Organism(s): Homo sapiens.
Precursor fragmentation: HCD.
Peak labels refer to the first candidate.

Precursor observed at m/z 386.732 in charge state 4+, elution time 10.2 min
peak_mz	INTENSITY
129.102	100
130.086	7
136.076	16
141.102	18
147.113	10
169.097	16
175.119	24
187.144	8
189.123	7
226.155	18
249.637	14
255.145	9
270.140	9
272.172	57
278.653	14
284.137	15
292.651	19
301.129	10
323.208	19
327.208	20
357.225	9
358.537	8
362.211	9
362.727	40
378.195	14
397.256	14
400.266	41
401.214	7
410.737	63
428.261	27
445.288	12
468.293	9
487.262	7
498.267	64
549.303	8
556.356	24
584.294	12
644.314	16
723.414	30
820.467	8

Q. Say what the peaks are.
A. 141.102 = internal-PA-CO; 169.097 = internal-PA; 175.119 = y1; 226.155 = internal-KP; 249.637 = y4++; 255.145 = y2-NH3; 272.172 = y2; 323.208 = internal-PPK; 327.208 = b6++; 357.225 = b3; 362.211 = y6++; 362.727 = b7++; 400.266 = a4; 401.214 = y3; 410.737 = y7++; 428.261 = b4; 498.267 = y4; 549.303 = internal-PPKPE; 556.356 = b5; 723.414 = y6; 820.467 = y7

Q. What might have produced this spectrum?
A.
  RLSAKPAPPKPEPR, probability 99%

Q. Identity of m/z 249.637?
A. Ion: y4++. m/z: 249.637. Corresponds to the last 4 residues (PEPR), charge 2+.

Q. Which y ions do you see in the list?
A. y1, y2, y3, y4, y6 and y7.